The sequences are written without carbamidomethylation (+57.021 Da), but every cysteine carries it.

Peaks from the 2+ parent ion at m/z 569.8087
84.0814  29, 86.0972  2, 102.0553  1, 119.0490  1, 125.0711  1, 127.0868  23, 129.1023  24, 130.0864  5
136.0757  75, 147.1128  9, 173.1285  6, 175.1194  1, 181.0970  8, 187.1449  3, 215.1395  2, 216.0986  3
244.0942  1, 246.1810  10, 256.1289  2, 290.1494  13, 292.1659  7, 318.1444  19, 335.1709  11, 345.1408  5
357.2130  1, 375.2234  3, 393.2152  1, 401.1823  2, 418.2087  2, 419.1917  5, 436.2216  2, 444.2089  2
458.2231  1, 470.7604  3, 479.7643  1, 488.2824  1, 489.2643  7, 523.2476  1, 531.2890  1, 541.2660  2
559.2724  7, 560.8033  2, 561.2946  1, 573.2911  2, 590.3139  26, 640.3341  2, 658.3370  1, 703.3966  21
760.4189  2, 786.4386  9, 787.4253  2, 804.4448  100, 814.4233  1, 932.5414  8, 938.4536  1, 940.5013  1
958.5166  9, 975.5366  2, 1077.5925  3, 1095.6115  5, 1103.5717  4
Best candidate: YK(carb)TITNEVK
Assignment confidence: 0.90
Modifications: carbamylation on K2 | Elemental formula: C50H83N13O17 | Explained intensity: 79% | Cleavages seen: 8 of 8
Fragment assignments: immonium K-NH3 (84.08); immonium L/I (86.10); immonium E (102.06); y1-H2O (129.10); y1-NH3 (130.09); immonium Y (136.08); y1 (147.11); int(TI-CO) (187.14); int(TI) (215.14); int(TN) (216.10); int(NE) (244.09); y2 (246.18); b2-NH3 (318.14); b2 (335.17); int(TNE) (345.14); y3-H2O (357.21); y3 (375.22); b3-H2O (418.21); b3-NH3 (419.19); b3 (436.22); int(TNEV) (444.21); int(ITNE) (458.22); y8-NH3(2+) (479.76); y4 (489.26); b4-H2O (531.29); prec-H2O(2+) (560.80); prec-NH3(2+) (561.29); y5-NH3 (573.29); y5 (590.31); y6 (703.40); y7-H2O (786.44); y7-NH3 (787.43); y7 (804.44); y8-NH3 (958.52); y8 (975.54)

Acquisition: The sample material stems from Pseudomonas aeruginosa BWHPSA046. Conditions of this sample: strain: PAO1; material: total cell lysate; extract: streptavidin enrichment of desthiobiotin-clicked proteins. Proteins were cut into peptides with trypsin. These spectra were measured on Q Exactive Plus. Multiply charged fragments may be listed at their singly charged m/z, since the data were charge-deconvoluted.